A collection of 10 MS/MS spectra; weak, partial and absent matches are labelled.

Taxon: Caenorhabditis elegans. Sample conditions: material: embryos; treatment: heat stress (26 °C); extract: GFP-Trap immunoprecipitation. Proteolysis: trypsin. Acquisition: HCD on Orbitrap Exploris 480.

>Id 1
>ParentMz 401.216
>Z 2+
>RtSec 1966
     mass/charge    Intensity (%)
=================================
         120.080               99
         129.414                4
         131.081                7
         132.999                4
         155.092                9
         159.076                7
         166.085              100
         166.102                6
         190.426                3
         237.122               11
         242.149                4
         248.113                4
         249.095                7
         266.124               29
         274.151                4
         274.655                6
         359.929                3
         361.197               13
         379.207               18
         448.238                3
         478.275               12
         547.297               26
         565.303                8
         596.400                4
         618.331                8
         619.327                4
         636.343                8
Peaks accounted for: 120.080 [imm F]; 131.081 [int SA-28]; 159.076 [int SA]; 166.085 [y1]; 237.122 [y2]; 242.149 [int QL]; 248.113 [b2-18]; 249.095 [b2-17]; 266.124 [b2]; 274.151 [b5-18^2]; 361.197 [b3-18]; 379.207 [b3]; 478.275 [b4]; 547.297 [b5-18]; 565.303 [b5]; 618.331 [b6-18]; 636.343 [b6]
Interpretation: HQLVSAF (very strong)
Modifications: none
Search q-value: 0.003
Organism: Caenorhabditis elegans
Cleavage: one end was not made by the enzyme
Residues whose order the peaks leave open: H1-Q2

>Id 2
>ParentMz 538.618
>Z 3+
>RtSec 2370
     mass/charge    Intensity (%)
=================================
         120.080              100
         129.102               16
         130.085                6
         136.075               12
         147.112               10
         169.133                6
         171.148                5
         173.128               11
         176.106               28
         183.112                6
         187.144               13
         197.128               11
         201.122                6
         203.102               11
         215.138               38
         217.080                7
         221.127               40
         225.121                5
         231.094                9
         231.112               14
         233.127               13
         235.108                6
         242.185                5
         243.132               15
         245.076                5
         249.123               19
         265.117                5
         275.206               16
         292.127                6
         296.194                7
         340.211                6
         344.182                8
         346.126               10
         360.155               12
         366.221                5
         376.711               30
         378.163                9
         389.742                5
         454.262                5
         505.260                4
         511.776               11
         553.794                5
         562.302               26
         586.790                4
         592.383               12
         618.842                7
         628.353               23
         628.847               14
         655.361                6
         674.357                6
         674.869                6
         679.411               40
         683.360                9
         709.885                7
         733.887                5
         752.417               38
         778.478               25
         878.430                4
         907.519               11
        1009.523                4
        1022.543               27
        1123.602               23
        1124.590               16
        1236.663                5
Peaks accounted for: 120.080 [imm F]; 129.102 [y1-18]; 130.085 [y1-17]; 147.112 [y1]; 187.144 [int IT-28]; 197.128 [int IT-18]; 203.102 [int TE-28]; 215.138 [int IT]; 217.080 [int TN[+0.9840]]; 221.127 [a2]; 225.121 [int EI-18]; 231.094 [int TE]; 231.112 [b2-18]; 242.185 [int IK]; 243.132 [int EI]; 245.076 [int N[+0.9840]E]; 249.123 [b2]; 275.206 [y2]; 292.127 [int SGF]; 340.211 [y6^2]; 344.182 [int TEI]; 360.155 [b3-18]; 378.163 [b3]; 389.742 [y7^2]; 454.262 [y8^2]; 511.776 [y9^2]; 553.794 [y10-17^2]; 562.302 [y10^2]; 592.383 [y5]; 618.842 [y11^2]; 674.357 [y12-18^2]; 679.411 [y6]; 683.360 [y12^2]; 733.887 [y13^2]; 778.478 [y7]; 907.519 [y8]; 1022.543 [y9]; 1123.602 [y10]; 1236.663 [y11]
Interpretation: FTEITN[+0.9840]EVSGFIKK (very strong)
Modifications: deamidation on N6
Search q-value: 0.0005
Organism: Caenorhabditis elegans
Residues whose order the peaks leave open: G10-I12

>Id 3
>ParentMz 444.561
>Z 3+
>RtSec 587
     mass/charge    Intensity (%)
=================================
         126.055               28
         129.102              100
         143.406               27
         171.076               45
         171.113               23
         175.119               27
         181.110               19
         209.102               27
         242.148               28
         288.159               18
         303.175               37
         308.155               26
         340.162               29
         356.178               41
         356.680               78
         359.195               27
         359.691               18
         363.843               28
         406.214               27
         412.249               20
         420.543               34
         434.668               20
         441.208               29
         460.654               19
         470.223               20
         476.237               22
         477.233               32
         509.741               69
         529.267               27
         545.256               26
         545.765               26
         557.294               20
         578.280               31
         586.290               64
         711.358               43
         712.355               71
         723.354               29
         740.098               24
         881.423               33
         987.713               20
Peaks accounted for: 175.119 [y1]; 242.148 [b3]; 303.175 [y2]; 363.843 [y10^3]; 420.543 [y12^3]; 441.208 [y8^2]; 509.741 [y9^2]; 529.267 [y4]; 545.256 [y10^2]; 586.290 [y5]; 723.354 [y6]; 881.423 [y8]
Interpretation: AGLAHASHGPEQR isolated at M+1 (very strong)
Modifications: none
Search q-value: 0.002
Organism: Caenorhabditis elegans
Residues whose order the peaks leave open: G2-L3, A6-S7, P10-E11

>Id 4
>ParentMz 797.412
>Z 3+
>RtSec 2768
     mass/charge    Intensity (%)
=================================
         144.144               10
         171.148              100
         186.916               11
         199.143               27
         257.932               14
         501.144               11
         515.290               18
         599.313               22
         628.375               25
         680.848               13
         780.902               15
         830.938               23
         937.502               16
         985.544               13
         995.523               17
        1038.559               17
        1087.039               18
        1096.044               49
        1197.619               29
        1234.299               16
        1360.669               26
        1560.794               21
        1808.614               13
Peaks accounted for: 171.148 [a2]; 199.143 [b2]; 515.290 [y5]; 599.313 [y11^2]; 628.375 [y6]; 680.848 [y12^2]; 780.902 [y14^2]; 937.502 [y17^2]; 985.544 [y9]; 1087.039 [y20-18^2]; 1096.044 [y20^2]; 1197.619 [y11]; 1360.669 [y12]; 1560.794 [y14]
Interpretation: VVDSDTLVSIYPDKNDLPGVSR isolated at M+1 (strong)
Modifications: none
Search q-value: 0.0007
Organism: Caenorhabditis elegans
Residues whose order the peaks leave open: D3-D5, T6-V8, S9-I10, P12-D13, K14-D16, P18-R22

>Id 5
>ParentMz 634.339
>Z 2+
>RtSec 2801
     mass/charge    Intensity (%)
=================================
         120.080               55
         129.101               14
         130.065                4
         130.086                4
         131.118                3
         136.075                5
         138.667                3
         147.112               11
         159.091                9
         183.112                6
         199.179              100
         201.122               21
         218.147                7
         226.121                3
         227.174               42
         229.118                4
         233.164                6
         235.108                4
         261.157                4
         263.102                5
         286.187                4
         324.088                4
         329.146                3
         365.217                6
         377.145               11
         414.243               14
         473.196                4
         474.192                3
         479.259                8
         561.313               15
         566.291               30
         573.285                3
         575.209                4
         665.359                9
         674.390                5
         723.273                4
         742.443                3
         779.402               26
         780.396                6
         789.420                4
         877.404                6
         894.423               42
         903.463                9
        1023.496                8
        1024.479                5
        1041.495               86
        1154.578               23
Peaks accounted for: 120.080 [imm F]; 129.101 [y1-18]; 130.086 [y1-17]; 147.112 [y1]; 199.179 [a2]; 201.122 [y2-17]; 218.147 [y2]; 227.174 [b2]; 233.164 [int LF-28]; 235.108 [int FN[+0.9840]-28]; 261.157 [int LF]; 263.102 [int FN[+0.9840]]; 329.146 [int N[+0.9840]NV]; 365.217 [y3]; 377.145 [int FN[+0.9840]N]; 479.259 [y4]; 566.291 [y5]; 665.359 [y6]; 779.402 [y7]; 877.404 [y8-17]; 894.423 [y8]; 1041.495 [y9]; 1154.578 [y10]
Interpretation: ILFN[+0.9840]NVSNFAK (moderate); ILFNN[+0.9840]VSNFAK (very weak)
The site of the modification is ambiguous.
Organism: Caenorhabditis elegans

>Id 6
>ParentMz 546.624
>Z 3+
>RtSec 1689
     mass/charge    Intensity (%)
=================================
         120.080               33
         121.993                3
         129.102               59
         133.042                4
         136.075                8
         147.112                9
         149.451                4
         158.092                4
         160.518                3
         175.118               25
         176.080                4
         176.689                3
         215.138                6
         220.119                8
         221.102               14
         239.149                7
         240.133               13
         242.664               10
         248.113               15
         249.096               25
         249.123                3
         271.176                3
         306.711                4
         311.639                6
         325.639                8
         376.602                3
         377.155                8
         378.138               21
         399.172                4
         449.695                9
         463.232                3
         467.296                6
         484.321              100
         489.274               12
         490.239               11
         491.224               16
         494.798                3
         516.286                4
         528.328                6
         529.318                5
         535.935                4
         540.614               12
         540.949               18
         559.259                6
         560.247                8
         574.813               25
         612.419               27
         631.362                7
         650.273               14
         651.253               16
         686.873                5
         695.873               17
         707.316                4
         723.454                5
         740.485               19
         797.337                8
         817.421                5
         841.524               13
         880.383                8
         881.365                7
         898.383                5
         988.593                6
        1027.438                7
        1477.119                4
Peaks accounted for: 120.080 [imm F]; 133.042 [imm C(cam)]; 158.092 [y1-17]; 175.118 [y1]; 242.664 [y4^2]; 248.113 [b2-18]; 249.096 [b2-17]; 249.123 [int FT]; 271.176 [y2-17]; 306.711 [y5^2]; 325.639 [b5^2]; 377.155 [b3]; 399.172 [b6^2]; 449.695 [b7^2]; 467.296 [y4-17]; 484.321 [y4]; 490.239 [b4]; 494.798 [y8^2]; 540.614 [parent-18^3]; 540.949 [parent-17^3]; 574.813 [y9^2]; 612.419 [y5]; 631.362 [y10^2]; 650.273 [b5]; 686.873 [y11^2]; 723.454 [y6-17]; 740.485 [y6]; 797.337 [b6]; 841.524 [y7]; 880.383 [b7-18]; 881.365 [b7-17]; 898.383 [b7]; 988.593 [y8]
Interpretation: QHE[-18.0106]IC[+57.0215]FTQKPVLR (strong)
Modifications: dehydration on E3 and carbamidomethylation on C5
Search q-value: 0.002
Organism: Caenorhabditis elegans
Residues whose order the peaks leave open: Q1-H2, P10-L12

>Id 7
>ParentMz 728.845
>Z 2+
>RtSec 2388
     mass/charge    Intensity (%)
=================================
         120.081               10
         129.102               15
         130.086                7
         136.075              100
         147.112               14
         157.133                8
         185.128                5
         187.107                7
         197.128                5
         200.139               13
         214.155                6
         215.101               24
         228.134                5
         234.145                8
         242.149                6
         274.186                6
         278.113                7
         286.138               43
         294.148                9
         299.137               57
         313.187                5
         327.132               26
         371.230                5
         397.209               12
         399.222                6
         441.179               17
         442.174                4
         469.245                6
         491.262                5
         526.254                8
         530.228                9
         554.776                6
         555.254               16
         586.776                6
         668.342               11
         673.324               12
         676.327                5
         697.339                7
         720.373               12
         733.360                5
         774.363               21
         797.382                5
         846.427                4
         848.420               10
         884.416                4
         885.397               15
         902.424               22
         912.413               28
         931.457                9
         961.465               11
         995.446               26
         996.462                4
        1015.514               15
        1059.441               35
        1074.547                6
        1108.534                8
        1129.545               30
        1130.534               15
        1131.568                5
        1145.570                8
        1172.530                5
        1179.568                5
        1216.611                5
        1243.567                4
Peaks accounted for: 120.081 [imm F]; 129.102 [y1-18]; 130.086 [y1-17]; 136.075 [imm Y]; 147.112 [y1]; 200.139 [int NI-28]; 214.155 [int IQ-28]; 228.134 [int NI]; 234.145 [y2]; 242.149 [int IQ]; 278.113 [int YN]; 299.137 [a2]; 327.132 [b2]; 397.209 [y3]; 441.179 [b3]; 526.254 [y4]; 673.324 [y5]; 774.363 [y6]; 884.416 [y7-18]; 885.397 [y7-17]; 902.424 [y7]; 912.413 [b7-18]; 1015.514 [y8]; 1129.545 [y9]
Interpretation: YYNIQTFEYSK isolated at M+1 (very strong)
Modifications: none
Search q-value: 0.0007
Organism: Caenorhabditis elegans
Residues whose order the peaks leave open: none

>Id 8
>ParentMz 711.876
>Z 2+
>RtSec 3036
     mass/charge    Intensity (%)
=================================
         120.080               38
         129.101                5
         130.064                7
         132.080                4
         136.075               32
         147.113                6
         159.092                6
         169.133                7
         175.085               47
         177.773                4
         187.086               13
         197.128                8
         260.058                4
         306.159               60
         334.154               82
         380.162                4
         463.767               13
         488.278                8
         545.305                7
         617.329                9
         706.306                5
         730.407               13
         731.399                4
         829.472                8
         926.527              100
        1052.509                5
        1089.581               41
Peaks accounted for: 120.080 [imm F]; 129.101 [y1-18]; 136.075 [imm Y]; 147.113 [y1]; 159.092 [imm W]; 169.133 [int PV-28]; 197.128 [int PV]; 306.159 [a2]; 334.154 [b2]; 463.767 [y8^2]; 545.305 [y9^2]; 617.329 [y5]; 730.407 [y6]; 829.472 [y7]; 926.527 [y8]; 1089.581 [y9]
Interpretation: FWYPVIE[+57.0215]QGVK (weak)

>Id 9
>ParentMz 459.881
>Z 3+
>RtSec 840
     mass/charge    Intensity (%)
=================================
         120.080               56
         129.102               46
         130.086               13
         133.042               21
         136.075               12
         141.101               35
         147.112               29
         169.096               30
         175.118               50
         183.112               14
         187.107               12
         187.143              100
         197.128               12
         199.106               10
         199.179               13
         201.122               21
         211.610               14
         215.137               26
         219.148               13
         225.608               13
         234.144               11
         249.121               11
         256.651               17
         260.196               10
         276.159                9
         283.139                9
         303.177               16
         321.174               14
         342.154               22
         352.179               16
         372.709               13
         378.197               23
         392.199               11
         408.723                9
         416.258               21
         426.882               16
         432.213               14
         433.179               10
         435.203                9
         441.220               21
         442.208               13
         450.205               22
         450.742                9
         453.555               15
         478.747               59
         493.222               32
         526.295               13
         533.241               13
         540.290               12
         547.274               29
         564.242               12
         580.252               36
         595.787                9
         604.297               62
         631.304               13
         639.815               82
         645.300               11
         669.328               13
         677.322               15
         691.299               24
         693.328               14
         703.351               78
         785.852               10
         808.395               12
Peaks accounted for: 120.080 [imm F]; 129.102 [y1-18]; 130.086 [y1-17]; 147.112 [y1]; 234.144 [y2]; 321.174 [y3]; 342.154 [b3]; 378.197 [y4]; 441.220 [b4]; 493.222 [y5]; 540.290 [b5]; 580.252 [y6]; 669.328 [b6]
Interpretation: FGHVVEESN[+0.9840]GSSK (very strong)
Modifications: deamidation on N9
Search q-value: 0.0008
Organism: Caenorhabditis elegans
Residues whose order the peaks leave open: F1-H3

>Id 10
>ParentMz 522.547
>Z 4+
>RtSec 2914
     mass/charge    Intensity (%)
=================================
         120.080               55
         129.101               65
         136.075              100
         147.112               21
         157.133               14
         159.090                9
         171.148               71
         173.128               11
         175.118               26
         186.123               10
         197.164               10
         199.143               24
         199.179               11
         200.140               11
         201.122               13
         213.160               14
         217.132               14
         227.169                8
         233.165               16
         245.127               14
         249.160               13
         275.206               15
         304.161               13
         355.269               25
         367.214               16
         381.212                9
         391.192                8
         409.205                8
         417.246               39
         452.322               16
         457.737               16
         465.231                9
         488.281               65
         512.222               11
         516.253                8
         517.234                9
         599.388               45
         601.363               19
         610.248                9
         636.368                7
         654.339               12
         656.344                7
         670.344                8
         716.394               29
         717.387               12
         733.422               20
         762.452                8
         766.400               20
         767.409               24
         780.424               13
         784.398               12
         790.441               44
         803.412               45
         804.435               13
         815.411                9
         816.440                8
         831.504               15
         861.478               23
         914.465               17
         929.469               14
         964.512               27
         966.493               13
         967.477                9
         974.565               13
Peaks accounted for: 120.080 [imm F]; 129.101 [y1-18]; 147.112 [y1]; 171.148 [a2]; 199.143 [b2]; 275.206 [y2]; 367.214 [y6^2]; 381.212 [b4-18]; 636.368 [y5]; 716.394 [y6-17]; 717.387 [b14-17^2]; 733.422 [y6]; 780.424 [y14^2]; 790.441 [y7]; 861.478 [y8]; 974.565 [y9]
Interpretation: VVAEKPDILM[+15.9949]LAGPFVDKK isolated at M+1 (strong); VVAEKP[+15.9949]DILMLAGPFVDKK isolated at M+1 (very weak)
The site of the modification is ambiguous.
Modifications: oxidation on M10
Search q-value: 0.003
Organism: Caenorhabditis elegans
Residues whose order the peaks leave open: A3-K5, P6-M10, F15-D17